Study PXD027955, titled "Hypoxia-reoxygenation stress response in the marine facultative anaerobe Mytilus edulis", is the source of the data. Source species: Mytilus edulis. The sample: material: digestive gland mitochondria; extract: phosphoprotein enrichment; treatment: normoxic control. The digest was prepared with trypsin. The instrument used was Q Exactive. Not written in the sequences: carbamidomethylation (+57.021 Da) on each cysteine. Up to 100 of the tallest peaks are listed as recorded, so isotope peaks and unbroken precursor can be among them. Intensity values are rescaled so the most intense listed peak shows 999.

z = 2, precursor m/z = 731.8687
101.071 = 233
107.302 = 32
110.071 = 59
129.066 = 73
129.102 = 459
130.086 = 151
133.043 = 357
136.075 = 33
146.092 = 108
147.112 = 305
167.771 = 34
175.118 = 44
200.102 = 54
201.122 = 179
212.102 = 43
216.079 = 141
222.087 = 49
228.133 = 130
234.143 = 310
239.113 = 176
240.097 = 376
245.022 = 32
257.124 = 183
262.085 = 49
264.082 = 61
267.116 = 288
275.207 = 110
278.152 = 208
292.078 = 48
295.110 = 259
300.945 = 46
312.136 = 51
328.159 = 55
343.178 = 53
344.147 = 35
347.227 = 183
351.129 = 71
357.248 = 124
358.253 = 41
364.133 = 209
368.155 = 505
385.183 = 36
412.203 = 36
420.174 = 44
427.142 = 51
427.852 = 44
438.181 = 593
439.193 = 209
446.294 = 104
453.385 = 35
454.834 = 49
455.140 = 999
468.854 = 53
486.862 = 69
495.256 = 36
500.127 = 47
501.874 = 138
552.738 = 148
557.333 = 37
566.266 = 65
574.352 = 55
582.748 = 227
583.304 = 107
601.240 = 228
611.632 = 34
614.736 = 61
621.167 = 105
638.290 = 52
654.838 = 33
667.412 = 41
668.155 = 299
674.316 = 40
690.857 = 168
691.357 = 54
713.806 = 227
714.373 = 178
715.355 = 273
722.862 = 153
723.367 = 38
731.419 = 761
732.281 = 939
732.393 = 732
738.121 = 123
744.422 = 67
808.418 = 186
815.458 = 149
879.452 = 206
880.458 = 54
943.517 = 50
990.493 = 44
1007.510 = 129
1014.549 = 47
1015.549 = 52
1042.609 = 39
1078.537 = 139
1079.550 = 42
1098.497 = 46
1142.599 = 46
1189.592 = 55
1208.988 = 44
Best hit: QQQAQASM(+15.99)QVLSK - 0.99
Formula: C59H103N19O22S
Calculated mass: 1461.7246 Da
Error: -1.2 ppm
Share of listed intensity explained: 31%
Cleavages seen: 10 of 12
Stretches of unproven order: S7-M8
Identified fragments: a(1) = 101.071; y(1)-18 = 129.102; y(1)-17 = 130.086; y(1) = 147.112; y(2) = 234.143; b(2)-18 = 239.113; b(2)-17 = 240.097; b(2) = 257.124; internal QQA = 328.159; y(3) = 347.227; b(3)-17 = 368.155; b(3) = 385.183; b(4)-17 = 439.193; y(4) = 446.294; y(9)-18(2+) = 495.256; b(5)-18 = 566.266; y(5) = 574.352; b(6)-17 = 638.290; prec-18(2+) = 722.862; prec-18(2+) 13C = 723.367; y(7)-64 = 744.422; y(7) = 808.418; y(8)-64 = 815.458; y(8) = 879.452; y(8) 13C = 880.458; y(9)-64 = 943.517; y(9)-17 = 990.493; y(9) = 1007.510; y(10)-64 = 1014.549; y(10)-64 13C = 1015.549; b(10)-18 = 1098.497